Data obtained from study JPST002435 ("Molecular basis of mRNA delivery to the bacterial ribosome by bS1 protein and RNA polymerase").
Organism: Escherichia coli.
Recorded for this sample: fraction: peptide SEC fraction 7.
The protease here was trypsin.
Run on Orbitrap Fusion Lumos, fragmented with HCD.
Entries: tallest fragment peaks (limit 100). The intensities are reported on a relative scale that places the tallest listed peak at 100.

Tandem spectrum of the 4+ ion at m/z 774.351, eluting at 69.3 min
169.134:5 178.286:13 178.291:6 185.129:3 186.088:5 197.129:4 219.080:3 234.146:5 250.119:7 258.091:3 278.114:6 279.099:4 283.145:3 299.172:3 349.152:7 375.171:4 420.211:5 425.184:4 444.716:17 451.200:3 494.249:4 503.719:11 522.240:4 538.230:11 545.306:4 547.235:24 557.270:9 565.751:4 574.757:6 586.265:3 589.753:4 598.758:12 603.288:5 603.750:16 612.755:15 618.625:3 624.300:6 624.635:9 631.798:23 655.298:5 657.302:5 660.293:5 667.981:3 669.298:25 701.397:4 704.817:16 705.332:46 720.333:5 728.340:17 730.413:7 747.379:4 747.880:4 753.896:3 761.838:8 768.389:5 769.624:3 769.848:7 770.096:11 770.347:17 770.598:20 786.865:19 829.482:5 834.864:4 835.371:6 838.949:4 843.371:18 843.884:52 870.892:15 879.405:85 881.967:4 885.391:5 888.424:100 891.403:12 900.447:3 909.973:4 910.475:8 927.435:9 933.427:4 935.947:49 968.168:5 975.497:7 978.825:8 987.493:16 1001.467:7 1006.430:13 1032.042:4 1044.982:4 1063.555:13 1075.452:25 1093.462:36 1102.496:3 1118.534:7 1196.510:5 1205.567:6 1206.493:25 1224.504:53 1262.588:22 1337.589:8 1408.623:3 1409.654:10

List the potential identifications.
AFEHTAAYDSMIANYFGSMVPAYHGESK
P(correct): 0.99

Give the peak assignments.
y2 = 234.146 | y4 = 420.211 | y5 = 557.270 | y6 = 720.333 | y8 = 888.424 | y8++ = 444.716 | y9 = 987.493 | y9++ = 494.249 | y10 = 1118.534 | y11 = 1205.567 | y11++ = 603.288 | y12 = 1262.588 | y12++ = 631.798 | y13 = 1409.654 | y13++ = 705.332 | y14++ = 786.865 | y15++ = 843.884 | y16++ = 879.405 | y17++ = 935.947 | y17+++ = 624.300 | y18++ = 1001.467 | y18+++ = 667.981 | y19++ = 1044.982 | y20++ = 1102.496 | b5 = 586.265 | b6 = 657.302 | b7 = 728.340 | b8 = 891.403 | b9 = 1006.430 | b9++ = 503.719 | b10 = 1093.462 | b10++ = 547.235 | b11 = 1224.504 | b11++ = 612.755 | b12 = 1337.589 | b12++ = 669.298 | b13 = 1408.623 | b13++ = 704.817 | b14++ = 761.838 | b15++ = 843.371 | y15-NH3++ = 835.371 | y16-NH3++ = 870.892 | y17-NH3++ = 927.435 | b10-H2O = 1075.452 | b10-H2O++ = 538.230 | b11-H2O = 1206.493 | b11-H2O++ = 603.750 | b12-H2O++ = 660.293 | b15-NH3++ = 834.864 | a11 = 1196.510 | prec-H2O++++ = 769.848 | prec-NH3++++ = 770.096 | int(VP-CO) = 169.134 | int(IA) = 185.129 | int(AN) = 186.088 | int(VP) = 197.129 | int(SM) = 219.080 | int(NY-CO) = 250.119 | int(NY) = 278.114 | int(YD) = 279.099 | int(IAN) = 299.172 | int(ANY) = 349.152 | int(GSMV) = 375.171 | int(NYF) = 425.184 | y17+++ iso1 = 624.635 | prec-NH3++++ iso1 = 770.347 | prec-NH3++++ iso2 = 770.598

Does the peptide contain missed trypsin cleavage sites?
Zero.

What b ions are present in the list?
b5, b6, b7, b8, b9, b10, b11, b12, b13, b14 and b15.

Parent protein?
Bifunctional purine biosynthesis protein PurH (purH, Q8X611), residues 179 to 206.

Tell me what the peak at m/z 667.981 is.
For m/z 667.981, the assignment is y18+++: the last 18 residues (MIANYFGSMVPAYHGESK), charge 3+.